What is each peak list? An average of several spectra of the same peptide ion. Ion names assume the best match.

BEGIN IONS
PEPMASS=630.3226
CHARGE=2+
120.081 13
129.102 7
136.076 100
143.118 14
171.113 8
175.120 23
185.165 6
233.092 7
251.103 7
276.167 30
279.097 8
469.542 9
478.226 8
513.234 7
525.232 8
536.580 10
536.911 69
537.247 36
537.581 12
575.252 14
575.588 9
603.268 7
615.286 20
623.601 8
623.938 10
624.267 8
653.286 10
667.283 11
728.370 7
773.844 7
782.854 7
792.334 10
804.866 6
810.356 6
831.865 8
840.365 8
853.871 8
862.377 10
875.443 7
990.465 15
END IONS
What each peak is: y1 +R 175.120, y4 +SES 478.226, y5 +H 615.286, y6 +I 728.370, y7 +F 875.443, y8 +D 990.465, b2 +GL 171.113, a2 143.118, Imm-F 120.081
Leading candidate: GLVDFIHSESR - 99%
Calculated mass: 1258.6306 Da; Share of listed intensity explained: 20%; Source protein: Formate dehydrogenase-O major subunit (fdoG, P32176); Organism: Escherichia coli; Order taken from the database: G1-L2, S8-S10

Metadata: The sample is from Escherichia coli. Fragmentation | HCD.